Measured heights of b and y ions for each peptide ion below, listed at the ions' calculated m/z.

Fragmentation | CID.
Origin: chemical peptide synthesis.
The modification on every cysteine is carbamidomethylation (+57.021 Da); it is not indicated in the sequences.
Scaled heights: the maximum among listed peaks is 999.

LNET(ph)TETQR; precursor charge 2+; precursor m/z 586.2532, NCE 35
- [175.119, 60] "y1"
- [228.134, 310] "b2"
- [303.178, 140] "y2"
- [357.177, 220] "b3"
- [404.225, 589] "y3"
- [408.168, 20] "y6^2"
- [472.690, 579] "y7^2"
- [529.711, 669] "y8^2"
- [533.268, 669] "y4"
- [538.191, 999] "b4"
- [634.315, 599] "y5"
- [639.239, 30] "b5"
- [768.281, 80] "b6"
- [815.329, 280] "y6"
- [869.329, 40] "b7"
- [944.372, 420] "y7"
- [997.387, 60] "b8"
- [1058.415, 50] "y8"

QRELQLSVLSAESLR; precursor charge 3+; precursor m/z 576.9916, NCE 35
- [175.119, 30] "y1"
- [288.203, 110] "y2"
- [328.180, 10] "b5^2"
- [331.677, 20] "y6^2"
- [375.235, 250] "y3"
- [384.722, 30] "b6^2"
- [388.219, 120] "y7^2"
- [414.210, 10] "b3"
- [428.238, 120] "b7^2"
- [437.753, 40] "y8^2"
- [477.772, 460] "b8^2"
- [481.269, 30] "y9^2"
- [504.278, 420] "y4"
- [527.294, 40] "b4"
- [534.314, 999] "b9^2"
- [537.811, 20] "y10^2"
- [601.841, 60] "y11^2"
- [613.349, 180] "b11^2"
- [655.352, 30] "b5"
- [658.383, 30] "y12^2"
- [662.347, 649] "y6"
- [677.870, 300] "b12^2"
- [721.386, 280] "b13^2"
- [722.904, 70] "y13^2"
- [768.436, 70] "b6"
- [775.431, 430] "y7"
- [777.928, 60] "b14^2"
- [800.954, 20] "y14^2"
- [855.468, 60] "b7"
- [874.499, 60] "y8"
- [954.537, 90] "b8"
- [961.531, 20] "y9"
- [1067.621, 10] "b9"

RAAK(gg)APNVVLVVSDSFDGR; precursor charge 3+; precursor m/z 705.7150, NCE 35
- [232.140, 30] "y2"
- [299.183, 20] "b3"
- [306.682, 10] "b5^2"
- [347.167, 40] "y3"
- [348.651, 10] "y6^2"
- [392.167, 10] "y7^2"
- [412.230, 30] "b7^2"
- [441.701, 10] "y8^2"
- [461.764, 100] "b8^2"
- [491.235, 20] "y9^2"
- [494.236, 110] "y4"
- [511.299, 340] "b9^2"
- [541.320, 60] "b4"
- [547.777, 40] "y10^2"
- [567.841, 729] "b10^2"
- [581.268, 110] "y5"
- [597.312, 30] "y11^2"
- [612.358, 60] "b5"
- [617.375, 709] "b11^2"
- [646.846, 30] "y12^2"
- [666.909, 999] "b12^2"
- [696.295, 380] "y6"
- [710.425, 20] "b13^2"
- [752.394, 30] "y14^2"
- [767.939, 160] "b14^2"
- [783.327, 500] "y7"
- [811.455, 220] "b15^2"
- [823.453, 10] "b7"
- [882.395, 480] "y8"
- [884.989, 110] "b16^2"
- [908.981, 170] "y16^2"
- [922.522, 60] "b8"
- [942.502, 60] "b17^2"
- [944.500, 60] "y17^2"
- [971.013, 30] "b18^2"
- [981.464, 240] "y9"
- [1021.590, 40] "b9"
- [1094.548, 150] "y10"
- [1134.674, 10] "b10"
- [1193.616, 30] "y11"

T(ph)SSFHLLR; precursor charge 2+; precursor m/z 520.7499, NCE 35
- [175.119, 130] "y1"
- [269.053, 60] "b2"
- [269.677, 20] "y4^2"
- [288.203, 220] "y2"
- [343.211, 140] "y5^2"
- [356.085, 40] "b3"
- [386.727, 480] "y6^2"
- [401.287, 250] "y3"
- [430.243, 999] "y7^2"
- [503.154, 240] "b4"
- [538.346, 180] "y4"
- [640.213, 40] "b5"
- [685.414, 300] "y5"
- [753.297, 80] "b6"
- [772.446, 140] "y6"
- [859.478, 20] "y7"
- [866.381, 130] "b7"

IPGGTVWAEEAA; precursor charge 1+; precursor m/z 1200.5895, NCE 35
- [525.303, 80] "b6"
- [676.294, 60] "y6"
- [711.382, 120] "b7"
- [775.362, 20] "y7"
- [782.420, 190] "b8"
- [911.462, 350] "b9"
- [990.453, 40] "y10"
- [1040.505, 709] "b10"
- [1087.505, 220] "y11"
- [1111.542, 999] "b11"

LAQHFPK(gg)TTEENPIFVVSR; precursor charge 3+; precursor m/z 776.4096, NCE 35
- [225.627, 10] "b4^2"
- [262.151, 40] "y2"
- [304.182, 20] "y5^2"
- [313.187, 20] "b3"
- [361.219, 90] "y3"
- [409.250, 100] "y7^2"
- [450.246, 80] "b4"
- [460.288, 150] "y4"
- [466.272, 30] "y8^2"
- [468.756, 60] "b7^2"
- [519.280, 80] "b8^2"
- [530.793, 30] "y9^2"
- [569.804, 100] "b9^2"
- [595.314, 60] "y10^2"
- [597.314, 270] "b5"
- [607.356, 440] "y5"
- [634.325, 130] "b10^2"
- [645.838, 80] "y11^2"
- [694.367, 130] "b6"
- [696.362, 80] "y12^2"
- [698.846, 320] "b11^2"
- [720.440, 200] "y6"
- [755.868, 430] "b12^2"
- [804.394, 100] "b13^2"
- [817.493, 999] "y7"
- [860.936, 210] "b14^2"
- [865.957, 420] "y14^2"
- [931.536, 290] "y8"
- [934.471, 130] "b15^2"
- [936.505, 110] "b7"
- [939.491, 150] "y15^2"
- [984.005, 160] "b16^2"
- [1008.021, 290] "y16^2"
- [1033.539, 150] "b17^2"
- [1037.553, 90] "b8"
- [1060.579, 270] "y9"
- [1072.050, 30] "y17^2"
- [1077.055, 50] "b18^2"
- [1107.569, 30] "y18^2"
- [1138.600, 50] "b9"
- [1189.621, 70] "y10"
- [1267.643, 30] "b10"
- [1290.669, 50] "y11"
- [1391.717, 10] "y12"
- [1396.686, 30] "b11"
- [1510.729, 20] "b12"

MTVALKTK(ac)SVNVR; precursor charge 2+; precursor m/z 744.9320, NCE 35
- [274.187, 20] "y2"
- [332.164, 40] "b3"
- [372.722, 20] "y6^2"
- [373.217, 20] "b7^2"
- [388.230, 80] "y3"
- [403.201, 90] "b4"
- [423.246, 20] "y7^2"
- [487.299, 160] "y4"
- [501.786, 20] "b9^2"
- [516.285, 90] "b5"
- [543.835, 70] "y9^2"
- [574.331, 240] "y5"
- [579.354, 160] "y10^2"
- [628.888, 220] "y11^2"
- [644.380, 60] "b6"
- [657.876, 60] "b12^2"
- [679.412, 80] "y12^2"
- [845.484, 999] "y7"
- [915.533, 80] "b8"
- [973.579, 699] "y8"
- [1002.565, 30] "b9"
- [1086.663, 260] "y9"
- [1101.634, 40] "b10"
- [1157.700, 120] "y10"
- [1215.677, 20] "b11"
- [1256.769, 20] "y11"
- [1314.745, 110] "b12"

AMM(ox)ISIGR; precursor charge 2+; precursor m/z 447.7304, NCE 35
- [175.119, 220] "y1"
- [203.085, 170] "b2"
- [232.140, 200] "y2"
- [345.224, 260] "y3"
- [346.692, 819] "y6^2"
- [350.120, 420] "b3"
- [412.212, 220] "y7^2"
- [432.257, 749] "y4"
- [463.204, 190] "b4"
- [545.341, 749] "y5"
- [550.236, 150] "b5"
- [663.320, 50] "b6"
- [692.376, 999] "y6"
- [720.342, 60] "b7"

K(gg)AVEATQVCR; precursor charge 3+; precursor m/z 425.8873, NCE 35
- [175.119, 70] "y1"
- [217.613, 80] "y3^2"
- [271.650, 10] "b4^2"
- [281.642, 200] "y4^2"
- [307.169, 30] "b5^2"
- [314.182, 70] "b2"
- [332.166, 250] "y5^2"
- [335.150, 649] "y2"
- [357.693, 819] "b6^2"
- [367.684, 40] "y6^2"
- [413.251, 949] "b3"
- [434.218, 999] "y3"
- [471.256, 380] "b8^2"
- [481.740, 30] "y8^2"
- [542.293, 120] "b4"
- [551.271, 80] "b9^2"
- [562.277, 529] "y4"
- [613.330, 260] "b5"
- [663.324, 30] "y5"
- [714.378, 150] "b6"
- [842.437, 60] "b7"

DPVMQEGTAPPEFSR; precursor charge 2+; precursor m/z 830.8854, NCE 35
- [312.155, 20] "b3"
- [409.219, 20] "y3"
- [443.196, 30] "b4"
- [571.254, 40] "b5"
- [635.315, 30] "y5"
- [675.311, 20] "y12^2"
- [700.297, 100] "b6"
- [724.846, 20] "y13^2"
- [732.367, 999] "y6"
- [757.319, 30] "b7"
- [773.372, 20] "y14^2"
- [803.405, 130] "y7"
- [858.366, 80] "b8"
- [904.452, 30] "y8"
- [929.403, 559] "b9"
- [961.474, 130] "y9"
- [1026.456, 10] "b10"
- [1090.516, 70] "y10"
- [1218.575, 70] "y11"
- [1252.551, 20] "b12"
- [1349.615, 40] "y12"
- [1399.620, 20] "b13"

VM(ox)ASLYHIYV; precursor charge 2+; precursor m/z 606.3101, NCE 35
- [247.111, 88] "b2"
- [281.150, 88] "y2"
- [318.148, 35] "b3"
- [347.682, 35] "y5^2"
- [394.234, 70] "y3"
- [404.224, 35] "y6^2"
- [405.180, 35] "b4"
- [409.697, 53] "b7^2"
- [447.740, 35] "y7^2"
- [466.239, 158] "b8^2"
- [483.258, 35] "y8^2"
- [518.264, 70] "b5"
- [531.293, 88] "y4"
- [547.771, 438] "b9^2"
- [556.776, 999] "y9^2"
- [694.356, 53] "y5"
- [807.440, 53] "y6"
- [818.387, 35] "b7"
- [894.472, 53] "y7"
- [931.471, 140] "b8"
- [965.509, 210] "y8"
- [1094.534, 35] "b9"
- [1112.544, 105] "y9"

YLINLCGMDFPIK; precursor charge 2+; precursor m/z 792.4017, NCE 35
- [277.155, 209] "b2"
- [357.250, 283] "y3"
- [390.239, 89] "b3"
- [404.207, 15] "y7^2"
- [504.282, 552] "b4"
- [597.786, 30] "y10^2"
- [617.366, 239] "b5"
- [619.345, 224] "y5"
- [654.328, 447] "y11^2"
- [710.870, 60] "y12^2"
- [750.385, 89] "y6"
- [777.396, 119] "b6"
- [807.407, 447] "y7"
- [965.458, 75] "b8"
- [967.438, 999] "y8"
- [1080.522, 507] "y9"
- [1194.565, 626] "y10"
- [1227.554, 179] "b10"
- [1307.649, 283] "y11"
- [1420.733, 15] "y12"
- [1437.691, 89] "b12"

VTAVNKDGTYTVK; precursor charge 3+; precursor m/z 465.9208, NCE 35
- [201.123, 170] "b2"
- [364.701, 10] "b7^2"
- [371.229, 10] "b4"
- [510.292, 10] "y4"
- [513.267, 80] "y9^2"
- [562.801, 90] "y10^2"
- [598.320, 999] "y11^2"
- [648.843, 450] "y12^2"
- [668.361, 20] "y6"
- [783.388, 20] "y7"

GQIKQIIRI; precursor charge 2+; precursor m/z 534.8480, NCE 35
- [186.087, 361] "b2"
- [288.203, 180] "y2"
- [299.171, 166] "b3"
- [385.766, 222] "y6^2"
- [401.287, 208] "y3"
- [427.266, 69] "b4"
- [442.308, 444] "y7^2"
- [469.301, 500] "b8^2"
- [506.337, 69] "y8^2"
- [514.371, 389] "y4"
- [555.325, 97] "b5"
- [642.430, 999] "y5"
- [668.409, 69] "b6"
- [770.525, 652] "y6"
- [781.493, 111] "b7"
- [883.609, 305] "y7"